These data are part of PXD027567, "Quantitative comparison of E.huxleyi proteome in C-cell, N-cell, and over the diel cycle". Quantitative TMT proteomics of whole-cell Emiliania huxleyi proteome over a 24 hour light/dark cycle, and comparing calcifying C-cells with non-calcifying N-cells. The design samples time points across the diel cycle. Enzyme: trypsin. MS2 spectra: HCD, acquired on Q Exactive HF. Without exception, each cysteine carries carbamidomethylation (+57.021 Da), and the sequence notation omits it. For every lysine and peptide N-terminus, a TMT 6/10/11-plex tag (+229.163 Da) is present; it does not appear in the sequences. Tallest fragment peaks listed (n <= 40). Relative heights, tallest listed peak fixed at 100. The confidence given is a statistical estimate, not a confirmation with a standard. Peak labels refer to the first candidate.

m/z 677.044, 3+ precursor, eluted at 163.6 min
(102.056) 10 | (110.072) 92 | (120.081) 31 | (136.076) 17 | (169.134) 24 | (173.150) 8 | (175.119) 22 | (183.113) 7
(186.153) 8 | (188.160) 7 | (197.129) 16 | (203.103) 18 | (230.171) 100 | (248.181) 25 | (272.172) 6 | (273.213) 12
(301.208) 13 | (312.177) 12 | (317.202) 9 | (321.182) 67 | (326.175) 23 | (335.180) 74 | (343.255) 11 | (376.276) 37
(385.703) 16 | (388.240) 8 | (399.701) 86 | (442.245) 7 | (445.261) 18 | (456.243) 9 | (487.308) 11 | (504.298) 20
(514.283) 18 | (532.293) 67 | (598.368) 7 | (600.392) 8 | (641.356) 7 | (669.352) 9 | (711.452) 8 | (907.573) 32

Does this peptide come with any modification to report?
Yes, it carries oxidation on M12.

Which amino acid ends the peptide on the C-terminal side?
Arginine, R.

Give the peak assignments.
175.12 = y1 +R | 301.21 = b1 +A | 388.24 = b2 +S | 445.26 = b3 +G | 532.29 = b4 +S | 669.35 = b5 +H | 335.18 = b5^2 | 399.70 = b6^2 +E | 456.24 = b7^2 +I | 598.37 = y6-CH4SO | 711.45 = y7-CH4SO | 907.57 = y9-CH4SO | 514.28 = b4-H2O | 326.18 = b5-H2O^2 | 273.21 = a1 | 504.30 = a4 | 641.36 = a5 | 169.13 = internal PV-CO | 197.13 = internal PV | 102.06 = immonium E | 110.07 = immonium H | 120.08 = immonium F | 230.17 = tag ion

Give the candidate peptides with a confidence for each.
ASGSHEIFPVLM(+15.99)AGIVR (confident)